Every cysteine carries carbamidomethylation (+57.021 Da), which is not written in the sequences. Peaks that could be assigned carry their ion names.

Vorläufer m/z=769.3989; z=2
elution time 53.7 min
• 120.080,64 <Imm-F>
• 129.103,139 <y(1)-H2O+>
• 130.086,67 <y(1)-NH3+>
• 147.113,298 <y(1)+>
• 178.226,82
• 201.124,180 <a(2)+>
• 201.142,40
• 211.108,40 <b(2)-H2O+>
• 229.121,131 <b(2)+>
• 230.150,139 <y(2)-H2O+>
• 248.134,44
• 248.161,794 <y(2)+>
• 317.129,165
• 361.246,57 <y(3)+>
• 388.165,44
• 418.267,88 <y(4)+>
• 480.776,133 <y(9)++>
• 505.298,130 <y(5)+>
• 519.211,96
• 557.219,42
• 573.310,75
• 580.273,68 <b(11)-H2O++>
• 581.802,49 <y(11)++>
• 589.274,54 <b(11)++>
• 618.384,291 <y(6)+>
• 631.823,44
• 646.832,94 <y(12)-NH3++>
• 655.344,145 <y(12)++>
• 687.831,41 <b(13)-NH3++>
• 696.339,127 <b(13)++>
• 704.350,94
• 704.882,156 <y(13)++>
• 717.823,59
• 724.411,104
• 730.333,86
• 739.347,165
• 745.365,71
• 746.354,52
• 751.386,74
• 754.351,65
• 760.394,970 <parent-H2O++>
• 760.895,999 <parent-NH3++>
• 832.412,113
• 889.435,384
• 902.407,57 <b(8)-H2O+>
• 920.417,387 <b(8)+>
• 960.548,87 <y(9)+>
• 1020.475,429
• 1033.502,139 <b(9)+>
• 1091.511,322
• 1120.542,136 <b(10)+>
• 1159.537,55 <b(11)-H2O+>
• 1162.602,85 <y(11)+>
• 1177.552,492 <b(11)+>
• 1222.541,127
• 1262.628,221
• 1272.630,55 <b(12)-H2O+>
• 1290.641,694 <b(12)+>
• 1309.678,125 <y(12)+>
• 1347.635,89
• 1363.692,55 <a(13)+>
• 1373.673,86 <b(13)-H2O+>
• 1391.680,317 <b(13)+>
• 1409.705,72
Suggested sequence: EVFSDRADLSGITK
Assignment confidence: very strong
PTMs: none
Chemical formula: C66H108N18O24
Calculated mass: 1536.7784 Da
Precursor error: +3.2 ppm
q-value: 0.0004
From protein: Alpha-1-antiproteinase (SERPINA1, P34955)
Neutral mass: 1536.783 Da
Cleavage: one end was not made by the enzyme
Order not fixed by the main ion series: S4-D5, R6-D8

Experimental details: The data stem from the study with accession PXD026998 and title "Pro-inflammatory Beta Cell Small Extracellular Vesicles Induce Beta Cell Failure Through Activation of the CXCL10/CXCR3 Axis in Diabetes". This sample is of Mus musculus origin. Sample conditions: strain: MIN6; material: small extracellular vesicles from beta cells; treatment: pro-inflammatory cytokines. The protein sample was treated with trypsin for digestion. Precursors were fragmented using HCD; instrument: Orbitrap Fusion Lumos.